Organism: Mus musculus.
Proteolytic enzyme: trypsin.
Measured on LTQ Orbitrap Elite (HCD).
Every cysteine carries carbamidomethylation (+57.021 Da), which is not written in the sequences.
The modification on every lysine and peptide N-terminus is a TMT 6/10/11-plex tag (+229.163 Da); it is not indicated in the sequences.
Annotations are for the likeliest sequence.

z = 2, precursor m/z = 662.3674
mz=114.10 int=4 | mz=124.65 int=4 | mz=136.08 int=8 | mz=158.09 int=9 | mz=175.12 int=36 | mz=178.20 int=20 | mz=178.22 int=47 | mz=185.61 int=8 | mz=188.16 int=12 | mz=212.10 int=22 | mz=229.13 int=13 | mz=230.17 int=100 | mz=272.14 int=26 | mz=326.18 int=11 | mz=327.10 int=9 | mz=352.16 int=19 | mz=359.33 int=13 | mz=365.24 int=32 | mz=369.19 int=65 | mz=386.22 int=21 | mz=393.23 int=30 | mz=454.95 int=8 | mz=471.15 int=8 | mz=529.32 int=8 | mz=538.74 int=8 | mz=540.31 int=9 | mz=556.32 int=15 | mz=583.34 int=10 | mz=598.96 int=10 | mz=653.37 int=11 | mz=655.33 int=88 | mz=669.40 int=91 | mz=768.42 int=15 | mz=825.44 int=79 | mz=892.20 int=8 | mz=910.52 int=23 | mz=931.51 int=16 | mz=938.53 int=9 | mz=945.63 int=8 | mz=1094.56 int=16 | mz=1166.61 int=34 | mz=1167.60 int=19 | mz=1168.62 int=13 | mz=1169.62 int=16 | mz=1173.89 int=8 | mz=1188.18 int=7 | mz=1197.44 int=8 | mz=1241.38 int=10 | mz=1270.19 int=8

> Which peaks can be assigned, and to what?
[(175.12, "y1+ +R"), (386.22, "y3+ +PN"), (556.32, "y5+ +GL"), (669.40, "y6+ +L"), (931.51, "y8+ +FD"), (393.23, "b1+ +Y"), (540.31, "b2+ +F"), (655.33, "b3+ +D"), (768.42, "b4+ +L"), (825.44, "b5+ +G"), (938.53, "b6+ +L"), (158.09, "y1-NH3+"), (272.14, "y2-NH3+"), (369.19, "y3-NH3+"), (365.24, "a1+"), (910.52, "a6+"), (653.37, "parent-H2O++"), (212.10, "internal PN"), (136.08, "Y immonium"), (230.17, "intact tag")]

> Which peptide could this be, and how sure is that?
YFDLGLPNR
Chance of being right: 0.99